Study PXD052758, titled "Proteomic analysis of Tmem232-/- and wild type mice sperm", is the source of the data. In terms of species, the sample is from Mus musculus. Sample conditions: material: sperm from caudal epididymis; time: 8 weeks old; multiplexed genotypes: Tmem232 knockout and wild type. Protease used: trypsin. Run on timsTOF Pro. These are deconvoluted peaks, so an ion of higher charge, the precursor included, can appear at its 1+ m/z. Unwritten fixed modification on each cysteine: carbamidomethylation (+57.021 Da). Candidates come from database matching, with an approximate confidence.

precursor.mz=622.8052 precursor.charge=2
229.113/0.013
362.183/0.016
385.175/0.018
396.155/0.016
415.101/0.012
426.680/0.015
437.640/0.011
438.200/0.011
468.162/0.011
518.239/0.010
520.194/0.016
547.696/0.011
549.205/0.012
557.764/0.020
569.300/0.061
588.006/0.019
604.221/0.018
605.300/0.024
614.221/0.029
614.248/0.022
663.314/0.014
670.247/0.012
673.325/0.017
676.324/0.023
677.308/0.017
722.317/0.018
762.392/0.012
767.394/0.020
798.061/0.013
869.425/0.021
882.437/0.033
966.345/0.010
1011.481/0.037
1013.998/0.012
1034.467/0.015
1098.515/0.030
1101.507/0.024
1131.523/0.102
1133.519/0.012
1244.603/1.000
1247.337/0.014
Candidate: IPSRDPTDESK, probability 99%
PTMs: none
Elemental formula: C51H85N15O21
Calculated monoisotopic mass: 1243.6044 Da
Mass error: -6.9 ppm
Share of listed intensity explained: 19%
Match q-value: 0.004
From protein: Tensin-1 (Tns1, E9Q0S6)
Protein positions: 1723-1733
Taxon: Mus musculus
Peptide ends: one end was not made by the enzyme
Fragment ions:
ion	m/z
y10-NH3++	557.764
b5	569.300
y6	676.324
b7	767.394
b8	882.437
b9	1011.481
y9	1034.467
b10	1098.515
y10	1131.523